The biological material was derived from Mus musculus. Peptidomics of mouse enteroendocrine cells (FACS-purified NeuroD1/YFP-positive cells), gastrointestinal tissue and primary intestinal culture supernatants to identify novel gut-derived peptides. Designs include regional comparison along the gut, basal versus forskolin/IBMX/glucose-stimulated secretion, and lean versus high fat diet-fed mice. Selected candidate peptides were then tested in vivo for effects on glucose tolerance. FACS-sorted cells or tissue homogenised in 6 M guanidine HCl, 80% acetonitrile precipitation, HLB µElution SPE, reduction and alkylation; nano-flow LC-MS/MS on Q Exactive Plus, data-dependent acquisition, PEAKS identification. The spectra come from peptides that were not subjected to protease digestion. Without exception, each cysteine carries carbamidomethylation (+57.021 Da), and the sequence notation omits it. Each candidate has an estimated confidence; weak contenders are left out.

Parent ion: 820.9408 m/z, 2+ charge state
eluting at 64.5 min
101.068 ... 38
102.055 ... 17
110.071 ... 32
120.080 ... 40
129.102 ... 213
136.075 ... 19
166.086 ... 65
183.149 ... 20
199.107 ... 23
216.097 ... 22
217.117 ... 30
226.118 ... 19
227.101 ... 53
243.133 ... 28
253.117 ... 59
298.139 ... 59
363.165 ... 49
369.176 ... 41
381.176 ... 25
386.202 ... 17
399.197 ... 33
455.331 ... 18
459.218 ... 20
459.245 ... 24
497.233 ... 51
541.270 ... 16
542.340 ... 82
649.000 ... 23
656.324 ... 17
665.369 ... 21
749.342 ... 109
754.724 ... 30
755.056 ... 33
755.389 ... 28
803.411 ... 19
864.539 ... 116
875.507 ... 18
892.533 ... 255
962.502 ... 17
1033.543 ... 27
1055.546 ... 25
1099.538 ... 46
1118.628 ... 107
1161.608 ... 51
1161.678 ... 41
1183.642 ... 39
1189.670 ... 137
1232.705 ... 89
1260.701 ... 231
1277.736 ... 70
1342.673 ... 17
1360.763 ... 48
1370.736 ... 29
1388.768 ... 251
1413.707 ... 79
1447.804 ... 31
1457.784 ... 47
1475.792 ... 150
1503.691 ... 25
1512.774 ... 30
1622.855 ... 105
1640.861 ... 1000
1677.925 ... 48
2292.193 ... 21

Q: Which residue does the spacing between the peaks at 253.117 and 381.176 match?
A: The interval measures 128.059 and matches glutamine (Q), residue mass 128.059.

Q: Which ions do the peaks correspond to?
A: 166.086 (y1), 253.117 (y2), 381.176 (y3), 749.342 (y7), 1099.538 (y11), 1342.673 (y13), 1413.707 (y14), 1512.774 (y15), 542.340 (b5), 892.533 (b9), 1118.628 (b11), 1189.670 (b12), 1260.701 (b13), 1388.768 (b14), 1475.792 (b15), 363.165 (y3-H2O), 875.507 (b9-NH3), 1457.784 (b15-H2O), 864.539 (a9), 1232.705 (a13), 1360.763 (a14), 1447.804 (a15), 1640.861 (parent), 199.107 (int. PE-CO), 216.097 (int. QS), 227.101 (int. PE), 298.139 (int. PEA), 369.176 (int. PEAA), 497.233 (int. PEAAQ), 102.055 (immonium E), 120.080 (immonium F)

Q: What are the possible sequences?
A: KVASRPGPVPEAAQSF
Est. probability: 0.99

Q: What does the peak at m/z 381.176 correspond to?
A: At m/z 381.176: y3, corresponding to the last 3 residues (QSF), charge 1+.

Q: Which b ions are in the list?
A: b5, b9, b11, b12, b13, b14 and b15.